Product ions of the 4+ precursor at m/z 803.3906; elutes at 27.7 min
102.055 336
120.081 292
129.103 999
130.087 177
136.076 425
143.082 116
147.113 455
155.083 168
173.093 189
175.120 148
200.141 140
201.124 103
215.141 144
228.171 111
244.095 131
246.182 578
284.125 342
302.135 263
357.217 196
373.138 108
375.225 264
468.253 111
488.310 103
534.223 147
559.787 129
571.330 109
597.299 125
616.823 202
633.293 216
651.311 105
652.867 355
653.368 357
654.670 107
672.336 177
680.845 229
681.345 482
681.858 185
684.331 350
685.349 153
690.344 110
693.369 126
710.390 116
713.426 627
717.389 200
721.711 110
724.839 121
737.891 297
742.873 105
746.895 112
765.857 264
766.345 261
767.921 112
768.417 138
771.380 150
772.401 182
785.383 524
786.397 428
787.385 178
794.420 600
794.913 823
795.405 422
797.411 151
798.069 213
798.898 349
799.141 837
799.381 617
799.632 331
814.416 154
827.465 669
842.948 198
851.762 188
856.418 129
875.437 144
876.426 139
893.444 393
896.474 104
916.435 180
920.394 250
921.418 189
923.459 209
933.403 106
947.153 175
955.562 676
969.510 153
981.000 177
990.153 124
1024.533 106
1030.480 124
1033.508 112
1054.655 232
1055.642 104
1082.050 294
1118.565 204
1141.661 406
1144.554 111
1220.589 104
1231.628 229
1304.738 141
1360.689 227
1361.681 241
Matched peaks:
| m/z | ion |
|---|---|
| 175.120 | y1+ |
| 597.299 | y5+ |
| 684.331 | y6+ |
| 785.383 | y7+ |
| 916.435 | y8+ |
| 1030.480 | y9+ |
| 814.416 | y14++ |
| 842.948 | y15++ |
| 981.000 | y17++ |
| 244.095 | b2+ |
| 373.138 | b3+ |
| 772.401 | b7+ |
| 1082.050 | b19-H2O++ |
| 102.055 | a1+ |
| 798.898 | p-H2O++++ |
| 799.141 | p-NH3++++ |
| 120.081 | immonium F |
| 136.076 | immonium Y |
Peptide: ENEASKIEGYEFEGKDLKLNMTSGTYTR 90%
Chemical formula: C138H216N36O50S; Theoretical neutral mass: 3209.5187 Da; Bond coverage: 12 of 27; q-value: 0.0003; Protein's organism: Methanococcus maripaludis; Precursor neutral mass: 3209.533 Da; Order not shown by the fragments: E1-N2, A4-I7, E8-E11, F12-E13, K15-L19, G24-T27

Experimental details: The study covers Nitratidesulfovibrio vulgaris str. Hildenborough and Methanococcus maripaludis S2. The sample: treatment: monoculture; material: whole cells; medium: CCMA medium, anaerobic, 37 °C; time: stationary phase. The proteins underwent trypsin digestion. Spectra from Orbitrap Exploris 480, fragmentation method HCD.